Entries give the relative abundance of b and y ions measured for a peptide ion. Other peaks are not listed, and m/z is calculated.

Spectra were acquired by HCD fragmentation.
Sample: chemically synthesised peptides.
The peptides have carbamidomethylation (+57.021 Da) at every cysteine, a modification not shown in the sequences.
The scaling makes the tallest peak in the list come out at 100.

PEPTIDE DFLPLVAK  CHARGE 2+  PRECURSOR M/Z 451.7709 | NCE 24
- 147.113 | 1 = y1
- 218.150 | 4 = y2
- 263.103 | 64 = b2
- 264.181 | 5 = y5 2+
- 317.218 | 6 = y3
- 320.723 | 4 = y6 2+
- 376.187 | 6 = b3
- 394.257 | 1 = y7 2+
- 430.302 | 2 = y4
- 473.239 | 1 = b4
- 527.355 | 100 = y5
- 586.324 | 1 = b5
- 640.439 | 55 = y6
- 685.392 | 1 = b6
- 756.429 | 1 = b7
- 787.508 | 1 = y7

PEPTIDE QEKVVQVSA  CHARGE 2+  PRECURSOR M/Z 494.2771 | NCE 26
- 177.087 | 100 = y2
- 276.155 | 15 = y3
- 356.703 | 29 = b6 2+
- 406.237 | 16 = b7 2+
- 449.753 | 24 = b8 2+
- 485.272 | 73 = b4
- 584.340 | 13 = b5
- 712.399 | 37 = b6
- 811.467 | 32 = b7

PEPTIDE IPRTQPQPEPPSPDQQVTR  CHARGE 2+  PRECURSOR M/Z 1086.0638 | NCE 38
- 175.119 | 32 = y1
- 367.245 | 12 = b3
- 468.293 | 10 = b4
- 503.294 | 8 = y4
- 562.788 | 13 = y10 2+
- 596.352 | 12 = b5
- 631.352 | 100 = y5
- 821.463 | 13 = b7
- 843.432 | 9 = y7
- 1047.558 | 64 = b9
- 1124.569 | 73 = y10
- 1350.665 | 20 = y12
- 1540.775 | 37 = b14
- 1575.776 | 21 = y14

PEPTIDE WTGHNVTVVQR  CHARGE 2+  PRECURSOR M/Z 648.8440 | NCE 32
- 175.119 | 43 = y1
- 288.134 | 10 = b2
- 303.178 | 11 = y2
- 402.246 | 13 = y3
- 476.770 | 61 = y8 2+
- 482.215 | 10 = b4
- 501.314 | 12 = y4
- 505.281 | 56 = y9 2+
- 555.804 | 40 = y10 2+
- 596.258 | 15 = b5
- 602.362 | 62 = y5
- 695.326 | 12 = b6
- 701.430 | 46 = y6
- 815.473 | 100 = y7
- 952.532 | 13 = y8
- 994.510 | 6 = b9
- 1009.554 | 41 = y9
- 1110.601 | 10 = y10

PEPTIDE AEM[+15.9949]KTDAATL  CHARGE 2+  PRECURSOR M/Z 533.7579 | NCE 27
- 132.102 | 36 = y1
- 201.087 | 23 = b2
- 233.150 | 91 = y2
- 304.187 | 4 = y3
- 348.122 | 7 = b3
- 382.168 | 4 = b7 2+
- 417.687 | 17 = b8 2+
- 468.211 | 42 = b9 2+
- 476.217 | 2 = b4
- 498.239 | 4 = y9 2+
- 577.265 | 4 = b5
- 692.292 | 9 = b6
- 719.393 | 9 = y7
- 763.329 | 22 = b7
- 834.366 | 100 = b8
- 866.429 | 24 = y8
- 935.414 | 36 = b9

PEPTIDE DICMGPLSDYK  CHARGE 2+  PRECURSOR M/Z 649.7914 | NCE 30
- 147.113 | 73 = y1
- 229.118 | 36 = b2
- 310.176 | 87 = y2
- 389.149 | 42 = b3
- 390.200 | 11 = y7 2+
- 425.203 | 8 = y3
- 512.235 | 15 = y4
- 535.736 | 24 = y9 2+
- 592.278 | 18 = y10 2+
- 722.372 | 29 = y6
- 779.393 | 100 = y7
- 910.434 | 53 = y8
- 1070.464 | 49 = y9